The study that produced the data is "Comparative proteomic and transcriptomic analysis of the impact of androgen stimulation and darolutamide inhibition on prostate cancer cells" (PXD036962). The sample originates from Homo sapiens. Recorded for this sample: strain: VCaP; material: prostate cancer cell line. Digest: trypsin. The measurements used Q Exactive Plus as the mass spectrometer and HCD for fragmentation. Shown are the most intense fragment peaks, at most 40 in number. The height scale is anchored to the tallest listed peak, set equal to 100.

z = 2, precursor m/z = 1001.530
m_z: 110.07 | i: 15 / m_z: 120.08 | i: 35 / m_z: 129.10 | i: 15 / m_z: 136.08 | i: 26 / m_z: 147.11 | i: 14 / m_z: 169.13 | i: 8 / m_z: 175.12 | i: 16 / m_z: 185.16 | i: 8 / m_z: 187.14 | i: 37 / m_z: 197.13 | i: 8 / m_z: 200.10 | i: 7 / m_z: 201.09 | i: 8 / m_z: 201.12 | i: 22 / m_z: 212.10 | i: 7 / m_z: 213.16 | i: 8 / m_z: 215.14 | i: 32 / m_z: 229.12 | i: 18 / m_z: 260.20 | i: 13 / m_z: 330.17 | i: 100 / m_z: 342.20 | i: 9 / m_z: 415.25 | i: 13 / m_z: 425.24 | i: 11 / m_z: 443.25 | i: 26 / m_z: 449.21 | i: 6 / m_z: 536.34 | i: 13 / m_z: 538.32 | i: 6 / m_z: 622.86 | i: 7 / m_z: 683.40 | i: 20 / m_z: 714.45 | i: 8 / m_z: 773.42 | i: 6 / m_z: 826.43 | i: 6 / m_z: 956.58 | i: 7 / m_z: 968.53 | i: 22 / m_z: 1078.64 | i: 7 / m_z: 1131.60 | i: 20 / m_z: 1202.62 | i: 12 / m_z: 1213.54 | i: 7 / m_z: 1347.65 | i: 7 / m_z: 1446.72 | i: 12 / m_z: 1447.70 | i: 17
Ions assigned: 147.11: y1, 260.20: y2, 536.34: y4, 683.40: y5, 968.53: y8, 1131.60: y9, 1202.62: y10, 1446.72: y12, 215.14: b2, 330.17: b3, 443.25: b4, 129.10: y1-H2O, 197.13: b2-H2O, 425.24: b4-H2O, 538.32: b5-H2O, 187.14: a2, 415.25: a4, 201.09: int(EA), 201.12: int(LD-CO), 229.12: int(LD), 342.20: int(LDL), 449.21: int(YGLD), 120.08: immonium F, 136.08: immonium Y
Peptide: TLDLIDEAYGLDFYILK (prob. 99%)
PTMs: none
Molecular formula: C95H144N18O29
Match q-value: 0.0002
From protein: Large ribosomal subunit protein bL28m (MRPL28, Q13084)
Location: 131-147
Organism: Homo sapiens
Order not shown by the fragments: T1-L2, D6-E7, G10-D12, Y14-I15